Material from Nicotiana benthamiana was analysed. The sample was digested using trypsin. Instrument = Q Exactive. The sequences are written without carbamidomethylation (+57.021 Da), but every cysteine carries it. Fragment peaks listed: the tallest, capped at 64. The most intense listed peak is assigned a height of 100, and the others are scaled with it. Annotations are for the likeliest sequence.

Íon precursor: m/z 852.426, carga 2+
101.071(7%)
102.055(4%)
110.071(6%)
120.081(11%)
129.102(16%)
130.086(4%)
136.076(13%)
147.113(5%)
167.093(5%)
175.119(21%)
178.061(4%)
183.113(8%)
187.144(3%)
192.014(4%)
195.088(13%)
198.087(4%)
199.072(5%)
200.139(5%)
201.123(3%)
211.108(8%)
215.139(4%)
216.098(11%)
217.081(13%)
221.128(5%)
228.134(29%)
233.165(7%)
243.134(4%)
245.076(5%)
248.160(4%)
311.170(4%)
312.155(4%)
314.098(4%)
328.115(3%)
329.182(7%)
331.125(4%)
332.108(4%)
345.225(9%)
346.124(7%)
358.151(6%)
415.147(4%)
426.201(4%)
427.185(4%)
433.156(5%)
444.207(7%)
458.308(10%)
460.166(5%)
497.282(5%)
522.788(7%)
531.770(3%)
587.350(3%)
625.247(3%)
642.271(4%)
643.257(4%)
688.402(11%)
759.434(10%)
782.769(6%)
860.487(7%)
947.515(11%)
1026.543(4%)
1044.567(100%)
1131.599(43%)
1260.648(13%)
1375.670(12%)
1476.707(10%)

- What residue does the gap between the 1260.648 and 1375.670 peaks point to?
  The gap amounts to 115.022; the matching residue is aspartate (D) at residue mass 115.027.

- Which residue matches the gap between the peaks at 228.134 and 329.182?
  The match is threonine (T): gap 101.048, residue mass 101.048.

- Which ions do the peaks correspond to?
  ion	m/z
y(1) +R	175.119
y(3) +GI	345.225
y(4) +L	458.308
y(5) +E	587.350
y(6) +T	688.402
y(7) +A	759.434
y(8) +T	860.487
y(9) +S	947.515
y(10) +P	1044.567
y(10)(2+)	522.788
y(11) +S	1131.599
y(12) +E	1260.648
y(13) +D	1375.670
y(14) +T	1476.707
b(2) +LN	228.134
b(3) +T	329.182
b(4) +D	444.207
b(2)-NH3	211.108
b(3)-H2O	311.170
b(3)-NH3	312.155
b(4)-H2O	426.201
b(4)-NH3	427.185
b(6)-H2O	642.271
b(6)-NH3	643.257
a(2)	200.139
internal-NT-H2O	198.087
internal-TD-H2O	199.072
internal-EL-CO	215.139
internal-NT	216.098
internal-TD	217.081
internal-EL	243.134
internal-DE	245.076
internal-DES-H2O	314.098
internal-TDE-H2O	328.115
internal-NTD	331.125
internal-DES	332.108
internal-TDE	346.124
internal-TDES	433.156
internal-NTDE	460.166
Imm-E	102.055

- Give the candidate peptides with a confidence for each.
  - LNTDESPSTATELGIR - 0.99

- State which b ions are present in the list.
  b2, b3 and b4.

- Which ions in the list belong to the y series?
  y1, y3, y4, y5, y6, y7, y8, y9, y10, y11, y12, y13 and y14.